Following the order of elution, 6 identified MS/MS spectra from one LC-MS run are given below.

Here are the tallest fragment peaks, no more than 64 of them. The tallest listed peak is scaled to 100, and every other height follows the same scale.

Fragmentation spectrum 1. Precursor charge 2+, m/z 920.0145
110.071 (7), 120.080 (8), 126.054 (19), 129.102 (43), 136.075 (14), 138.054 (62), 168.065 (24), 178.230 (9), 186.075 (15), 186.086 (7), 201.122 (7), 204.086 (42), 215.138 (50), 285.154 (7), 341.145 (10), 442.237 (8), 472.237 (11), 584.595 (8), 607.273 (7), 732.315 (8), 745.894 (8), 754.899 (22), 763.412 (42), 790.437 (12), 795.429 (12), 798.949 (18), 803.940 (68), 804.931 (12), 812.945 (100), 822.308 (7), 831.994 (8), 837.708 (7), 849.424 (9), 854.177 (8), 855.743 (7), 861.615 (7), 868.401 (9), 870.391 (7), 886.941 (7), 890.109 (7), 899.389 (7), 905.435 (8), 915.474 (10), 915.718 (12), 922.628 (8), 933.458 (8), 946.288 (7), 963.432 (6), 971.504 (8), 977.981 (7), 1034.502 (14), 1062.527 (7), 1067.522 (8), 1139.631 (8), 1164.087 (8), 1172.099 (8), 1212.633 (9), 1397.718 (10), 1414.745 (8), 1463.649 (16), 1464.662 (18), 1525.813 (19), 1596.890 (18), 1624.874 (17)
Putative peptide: GQKQIWRIEGSNKVPV (confidence 90%)
Cleavages seen: 6 of 15
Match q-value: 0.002
Organism: Homo sapiens
Precursor neutral mass: 1838.014 Da
Residues the ladder does not order: G1-Q2, K3-Q4, I5-E9, G10-N12, P15-V16
Fragment matches:
110.071 7 unassigned
120.080 8 unassigned
126.054 19 unassigned
129.102 43 unassigned
136.075 14 unassigned
138.054 62 unassigned
168.065 24 unassigned
178.230 9 unassigned
186.075 15 unassigned
186.086 7 b2
201.122 7 unassigned
204.086 42 unassigned
215.138 50 y2
285.154 7 unassigned
341.145 10 unassigned
442.237 8 b4
472.237 11 unassigned
584.595 8 unassigned
607.273 7 unassigned
732.315 8 unassigned
745.894 8 unassigned
754.899 22 b13-NH3²⁺
763.412 42 b13²⁺
790.437 12 unassigned
795.429 12 unassigned
798.949 18 unassigned
803.940 68 b14-H2O²⁺
804.931 12 unassigned
812.945 100 b14²⁺
822.308 7 unassigned
831.994 8 unassigned
837.708 7 unassigned
849.424 9 unassigned
854.177 8 unassigned
855.743 7 unassigned
861.615 7 unassigned
868.401 9 unassigned
870.391 7 unassigned
886.941 7 unassigned
890.109 7 unassigned
899.389 7 unassigned
905.435 8 unassigned
915.474 10 unassigned
915.718 12 unassigned
922.628 8 unassigned
933.458 8 unassigned
946.288 7 unassigned
963.432 6 unassigned
971.504 8 unassigned
977.981 7 unassigned
1034.502 14 unassigned
1062.527 7 unassigned
1067.522 8 unassigned
1139.631 8 b9
1164.087 8 unassigned
1172.099 8 unassigned
1212.633 9 unassigned
1397.718 10 b12
1414.745 8 unassigned
1463.649 16 unassigned
1464.662 18 unassigned
1525.813 19 b13
1596.890 18 a14
1624.874 17 b14

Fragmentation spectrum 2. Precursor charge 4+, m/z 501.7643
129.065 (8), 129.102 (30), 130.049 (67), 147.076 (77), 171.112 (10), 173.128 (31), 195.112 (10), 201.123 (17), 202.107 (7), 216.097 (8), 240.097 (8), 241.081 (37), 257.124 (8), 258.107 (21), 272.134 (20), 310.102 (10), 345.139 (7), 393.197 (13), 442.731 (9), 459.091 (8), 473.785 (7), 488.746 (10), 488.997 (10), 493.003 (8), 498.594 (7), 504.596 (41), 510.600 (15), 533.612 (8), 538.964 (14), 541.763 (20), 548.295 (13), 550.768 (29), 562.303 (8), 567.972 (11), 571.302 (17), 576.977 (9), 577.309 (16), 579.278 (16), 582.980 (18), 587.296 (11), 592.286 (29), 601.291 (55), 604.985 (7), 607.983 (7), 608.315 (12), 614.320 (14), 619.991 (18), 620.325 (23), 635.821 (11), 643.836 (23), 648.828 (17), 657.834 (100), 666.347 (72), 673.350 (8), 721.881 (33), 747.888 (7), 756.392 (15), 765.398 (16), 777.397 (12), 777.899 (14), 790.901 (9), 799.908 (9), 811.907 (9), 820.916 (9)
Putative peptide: RDRDLEVDTTLKSLSQQ (confidence 99%)
Cleavages seen: 11 of 16
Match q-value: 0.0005
Organism: Homo sapiens
Precursor neutral mass: 2003.028 Da
Residues the ladder does not order: R1-D2, R3-E6, D8-T9
Fragment matches:
129.065 8 y1-H2O
129.102 30 unassigned
130.049 67 y1-NH3
147.076 77 y1
171.112 10 unassigned
173.128 31 int SL-CO
195.112 10 unassigned
201.123 17 int SL
202.107 7 unassigned
216.097 8 int SQ
240.097 8 unassigned
241.081 37 unassigned
257.124 8 y2-H2O
258.107 21 y2-NH3
272.134 20 b2
310.102 10 unassigned
345.139 7 y3-NH3
393.197 13 b6²⁺
442.731 9 b7²⁺
459.091 8 unassigned
473.785 7 unassigned
488.746 10 unassigned
488.997 10 unassigned
493.003 8 unassigned
498.594 7 unassigned
504.596 41 unassigned
510.600 15 b13³⁺
533.612 8 unassigned
538.964 14 unassigned
541.763 20 b9-H2O²⁺
548.295 13 b14³⁺
550.768 29 b9²⁺
562.303 8 unassigned
567.972 11 unassigned
571.302 17 unassigned
576.977 9 unassigned
577.309 16 b15³⁺
579.278 16 unassigned
582.980 18 unassigned
587.296 11 unassigned
592.286 29 b10-H2O²⁺
601.291 55 b10²⁺
604.985 7 unassigned
607.983 7 unassigned
608.315 12 unassigned
614.320 14 unassigned
619.991 18 b16³⁺
620.325 23 b16³⁺ M+1
635.821 11 unassigned
643.836 23 unassigned
648.828 17 b11-H2O²⁺
657.834 100 b11²⁺
666.347 72 unassigned
673.350 8 y6-NH3
721.881 33 b12²⁺
747.888 7 unassigned
756.392 15 b13-H2O²⁺
765.398 16 b13²⁺
777.397 12 unassigned
777.899 14 unassigned
790.901 9 unassigned
799.908 9 unassigned
811.907 9 unassigned
820.916 9 unassigned

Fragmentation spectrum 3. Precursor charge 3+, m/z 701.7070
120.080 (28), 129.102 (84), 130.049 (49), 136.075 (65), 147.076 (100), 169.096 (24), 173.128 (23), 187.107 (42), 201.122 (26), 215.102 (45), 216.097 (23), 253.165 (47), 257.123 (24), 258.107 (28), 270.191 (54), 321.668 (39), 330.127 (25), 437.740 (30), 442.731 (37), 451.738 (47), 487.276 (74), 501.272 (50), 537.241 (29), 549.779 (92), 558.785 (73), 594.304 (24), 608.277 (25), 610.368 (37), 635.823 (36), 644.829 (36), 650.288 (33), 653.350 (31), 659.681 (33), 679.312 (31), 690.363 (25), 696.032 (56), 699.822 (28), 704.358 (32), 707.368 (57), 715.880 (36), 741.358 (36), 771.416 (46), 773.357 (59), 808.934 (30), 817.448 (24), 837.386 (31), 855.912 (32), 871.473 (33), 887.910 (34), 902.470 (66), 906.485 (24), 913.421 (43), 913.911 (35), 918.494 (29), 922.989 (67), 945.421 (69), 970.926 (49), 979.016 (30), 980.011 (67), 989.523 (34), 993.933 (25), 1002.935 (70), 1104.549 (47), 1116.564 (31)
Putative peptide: VRDRDLEVDTTLKSLSQQ (confidence 90%)
Cleavages seen: 7 of 17
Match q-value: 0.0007
Organism: Homo sapiens
Precursor neutral mass: 2102.099 Da
Residues the ladder does not order: V1-D5, L6-E7, V8-D9, T10-L12, S14-L15, S16-Q17
Fragment matches:
120.080 28 b2-NH3²⁺
129.102 84 unassigned
130.049 49 y1-NH3
136.075 65 unassigned
147.076 100 y1
169.096 24 unassigned
173.128 23 unassigned
187.107 42 unassigned
201.122 26 unassigned
215.102 45 unassigned
216.097 23 unassigned
253.165 47 unassigned
257.123 24 y2-H2O
258.107 28 y2-NH3
270.191 54 unassigned
321.668 39 b5²⁺
330.127 25 unassigned
437.740 30 unassigned
442.731 37 b7²⁺
451.738 47 unassigned
487.276 74 unassigned
501.272 50 unassigned
537.241 29 unassigned
549.779 92 b9²⁺
558.785 73 unassigned
594.304 24 unassigned
608.277 25 unassigned
610.368 37 unassigned
635.823 36 unassigned
644.829 36 unassigned
650.288 33 unassigned
653.350 31 unassigned
659.681 33 unassigned
679.312 31 unassigned
690.363 25 unassigned
696.032 56 precursor-NH3³⁺
699.822 28 unassigned
704.358 32 unassigned
707.368 57 b12²⁺
715.880 36 unassigned
741.358 36 unassigned
771.416 46 b13²⁺
773.357 59 unassigned
808.934 30 unassigned
817.448 24 unassigned
837.386 31 unassigned
855.912 32 unassigned
871.473 33 b15²⁺
887.910 34 unassigned
902.470 66 unassigned
906.485 24 unassigned
913.421 43 unassigned
913.911 35 unassigned
918.494 29 unassigned
922.989 67 unassigned
945.421 69 unassigned
970.926 49 unassigned
979.016 30 b17²⁺
980.011 67 unassigned
989.523 34 unassigned
993.933 25 unassigned
1002.935 70 unassigned
1104.549 47 unassigned
1116.564 31 unassigned

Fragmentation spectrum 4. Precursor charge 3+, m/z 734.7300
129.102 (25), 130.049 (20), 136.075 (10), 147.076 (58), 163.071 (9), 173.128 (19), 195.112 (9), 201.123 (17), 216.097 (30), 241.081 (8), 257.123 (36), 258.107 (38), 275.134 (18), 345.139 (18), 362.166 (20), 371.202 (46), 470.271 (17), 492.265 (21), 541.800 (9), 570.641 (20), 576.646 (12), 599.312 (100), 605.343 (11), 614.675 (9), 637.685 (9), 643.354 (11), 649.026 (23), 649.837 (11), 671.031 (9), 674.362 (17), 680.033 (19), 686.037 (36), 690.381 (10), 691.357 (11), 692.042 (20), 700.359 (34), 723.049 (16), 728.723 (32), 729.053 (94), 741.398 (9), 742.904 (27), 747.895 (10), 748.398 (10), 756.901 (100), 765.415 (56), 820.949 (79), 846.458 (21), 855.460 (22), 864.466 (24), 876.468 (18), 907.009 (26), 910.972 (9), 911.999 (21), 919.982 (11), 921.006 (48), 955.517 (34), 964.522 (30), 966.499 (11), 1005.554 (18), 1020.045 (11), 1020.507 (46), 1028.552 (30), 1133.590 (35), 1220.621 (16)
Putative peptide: VVRDRDLEVDTTLKSLSQQ (confidence 99%)
Cleavages seen: 13 of 18
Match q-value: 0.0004
Organism: Homo sapiens
Precursor neutral mass: 2201.168 Da
Residues the ladder does not order: V1-D4, R5-D6, L7-E8
Fragment matches:
129.102 25 unassigned
130.049 20 y1-NH3
136.075 10 unassigned
147.076 58 y1
163.071 9 unassigned
173.128 19 int SL-CO
195.112 9 unassigned
201.123 17 int SL
216.097 30 int SQ
241.081 8 unassigned
257.123 36 y2-H2O
258.107 38 y2-NH3
275.134 18 y2
345.139 18 y3-NH3
362.166 20 y3
371.202 46 b6²⁺
470.271 17 b4
492.265 21 b8²⁺
541.800 9 b9²⁺
570.641 20 unassigned
576.646 12 unassigned
599.312 100 b10²⁺
605.343 11 unassigned
614.675 9 unassigned
637.685 9 unassigned
643.354 11 unassigned
649.026 23 unassigned
649.837 11 b11²⁺
671.031 9 unassigned
674.362 17 unassigned
680.033 19 unassigned
686.037 36 unassigned
690.381 10 y6
691.357 11 b12-H2O²⁺
692.042 20 unassigned
700.359 34 b12²⁺
723.049 16 unassigned
728.723 32 precursor-H2O³⁺
729.053 94 precursor-NH3³⁺
741.398 9 b6
742.904 27 unassigned
747.895 10 b13-H2O²⁺
748.398 10 b13-H2O²⁺ M+1
756.901 100 b13²⁺
765.415 56 unassigned
820.949 79 b14²⁺
846.458 21 unassigned
855.460 22 b15-H2O²⁺
864.466 24 b15²⁺
876.468 18 unassigned
907.009 26 unassigned
910.972 9 unassigned
911.999 21 b16-H2O²⁺
919.982 11 unassigned
921.006 48 b16²⁺
955.517 34 b17-H2O²⁺
964.522 30 b17²⁺
966.499 11 b8-NH3
1005.554 18 y9
1020.045 11 b18-NH3²⁺
1020.507 46 unassigned
1028.552 30 b18²⁺
1133.590 35 unassigned
1220.621 16 unassigned

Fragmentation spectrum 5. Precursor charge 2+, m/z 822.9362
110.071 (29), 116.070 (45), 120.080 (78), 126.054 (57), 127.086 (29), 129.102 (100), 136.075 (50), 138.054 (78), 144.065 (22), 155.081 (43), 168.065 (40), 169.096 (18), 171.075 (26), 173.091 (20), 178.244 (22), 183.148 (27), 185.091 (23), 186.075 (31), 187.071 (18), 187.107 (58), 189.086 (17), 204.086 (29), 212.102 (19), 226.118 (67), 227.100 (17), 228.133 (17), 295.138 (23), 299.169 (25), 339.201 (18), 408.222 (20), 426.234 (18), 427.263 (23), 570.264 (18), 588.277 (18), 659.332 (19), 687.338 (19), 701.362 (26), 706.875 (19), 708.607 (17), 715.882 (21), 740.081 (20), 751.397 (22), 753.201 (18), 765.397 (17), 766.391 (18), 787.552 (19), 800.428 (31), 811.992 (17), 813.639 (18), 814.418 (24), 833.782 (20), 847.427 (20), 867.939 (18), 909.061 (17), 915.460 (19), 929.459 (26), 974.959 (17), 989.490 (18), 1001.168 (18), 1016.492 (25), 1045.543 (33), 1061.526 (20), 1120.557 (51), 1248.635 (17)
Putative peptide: LPQSFQVDTSKAGVAP (confidence 99%)
Cleavages seen: 9 of 15
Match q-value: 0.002
Organism: Homo sapiens
Precursor neutral mass: 1643.858 Da
Residues the ladder does not order: P2-Q3, F5-Q6, S10-V14
Fragment matches:
110.071 29 unassigned
116.070 45 y1
120.080 78 immonium F
126.054 57 unassigned
127.086 29 unassigned
129.102 100 unassigned
136.075 50 unassigned
138.054 78 unassigned
144.065 22 unassigned
155.081 43 unassigned
168.065 40 unassigned
169.096 18 y2-H2O
171.075 26 unassigned
173.091 20 unassigned
178.244 22 unassigned
183.148 27 a2
185.091 23 unassigned
186.075 31 unassigned
187.071 18 unassigned
187.107 58 y2
189.086 17 unassigned
204.086 29 unassigned
212.102 19 unassigned
226.118 67 unassigned
227.100 17 unassigned
228.133 17 int AGV
295.138 23 unassigned
299.169 25 int AGVA
339.201 18 b3
408.222 20 b4-H2O
426.234 18 b4
427.263 23 unassigned
570.264 18 unassigned
588.277 18 int PQSFQ
659.332 19 unassigned
687.338 19 unassigned
701.362 26 b6
706.875 19 unassigned
708.607 17 unassigned
715.882 21 unassigned
740.081 20 unassigned
751.397 22 unassigned
753.201 18 unassigned
765.397 17 b15²⁺
766.391 18 y15²⁺
787.552 19 unassigned
800.428 31 b7
811.992 17 unassigned
813.639 18 unassigned
814.418 24 precursor-NH3²⁺
833.782 20 unassigned
847.427 20 unassigned
867.939 18 unassigned
909.061 17 unassigned
915.460 19 b8
929.459 26 unassigned
974.959 17 unassigned
989.490 18 unassigned
1001.168 18 unassigned
1016.492 25 b9
1045.543 33 unassigned
1061.526 20 unassigned
1120.557 51 unassigned
1248.635 17 unassigned

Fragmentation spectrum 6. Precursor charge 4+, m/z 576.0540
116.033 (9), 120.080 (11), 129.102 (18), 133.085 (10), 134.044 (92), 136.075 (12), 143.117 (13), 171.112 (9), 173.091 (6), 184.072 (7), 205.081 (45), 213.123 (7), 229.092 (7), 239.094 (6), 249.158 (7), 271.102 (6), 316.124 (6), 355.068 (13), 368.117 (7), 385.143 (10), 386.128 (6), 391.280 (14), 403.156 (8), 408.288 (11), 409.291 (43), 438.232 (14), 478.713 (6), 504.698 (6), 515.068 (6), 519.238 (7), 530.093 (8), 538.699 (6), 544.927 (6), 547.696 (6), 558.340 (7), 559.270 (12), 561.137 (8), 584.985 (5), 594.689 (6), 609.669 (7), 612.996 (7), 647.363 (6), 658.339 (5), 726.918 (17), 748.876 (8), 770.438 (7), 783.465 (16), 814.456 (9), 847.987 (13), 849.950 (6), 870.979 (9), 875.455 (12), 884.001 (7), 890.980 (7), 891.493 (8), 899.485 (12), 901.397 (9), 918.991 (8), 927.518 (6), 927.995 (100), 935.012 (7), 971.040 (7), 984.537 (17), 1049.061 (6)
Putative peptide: GGNSSPSAKDIKKILDSVGIEAD (confidence 90%)
Cleavages seen: 10 of 22
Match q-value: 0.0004
Organism: Homo sapiens
Precursor neutral mass: 2300.187 Da
Residues the ladder does not order: G1-N3, P6-D10, I11-S17
Fragment matches:
116.033 9 y1-H2O
120.080 11 unassigned
129.102 18 unassigned
133.085 10 unassigned
134.044 92 y1
136.075 12 unassigned
143.117 13 int GI-CO
171.112 9 int GI
173.091 6 unassigned
184.072 7 unassigned
205.081 45 y2
213.123 7 unassigned
229.092 7 b3
239.094 6 unassigned
249.158 7 unassigned
271.102 6 unassigned
316.124 6 b4
355.068 13 unassigned
368.117 7 unassigned
385.143 10 b5-H2O
386.128 6 b5-NH3
391.280 14 unassigned
403.156 8 b5
408.288 11 unassigned
409.291 43 unassigned
438.232 14 unassigned
478.713 6 unassigned
504.698 6 unassigned
515.068 6 unassigned
519.238 7 unassigned
530.093 8 unassigned
538.699 6 unassigned
544.927 6 unassigned
547.696 6 unassigned
558.340 7 unassigned
559.270 12 unassigned
561.137 8 unassigned
584.985 5 unassigned
594.689 6 unassigned
609.669 7 unassigned
612.996 7 unassigned
647.363 6 unassigned
658.339 5 unassigned
726.918 17 unassigned
748.876 8 unassigned
770.438 7 unassigned
783.465 16 unassigned
814.456 9 unassigned
847.987 13 unassigned
849.950 6 b17²⁺
870.979 9 unassigned
875.455 12 unassigned
884.001 7 unassigned
890.980 7 unassigned
891.493 8 unassigned
899.485 12 b18²⁺
901.397 9 b10
918.991 8 b19-H2O²⁺
927.518 6 unassigned
927.995 100 b19²⁺
935.012 7 unassigned
971.040 7 unassigned
984.537 17 b20²⁺
1049.061 6 b21²⁺

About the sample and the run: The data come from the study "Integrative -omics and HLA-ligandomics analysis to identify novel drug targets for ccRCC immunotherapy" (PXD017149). The biological material was derived from Homo sapiens. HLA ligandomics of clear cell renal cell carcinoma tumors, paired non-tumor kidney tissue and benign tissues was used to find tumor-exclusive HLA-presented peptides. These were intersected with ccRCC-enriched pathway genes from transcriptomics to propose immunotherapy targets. The peptides were measured without protease digestion. The measurements used LTQ Orbitrap as the mass spectrometer and HCD for fragmentation.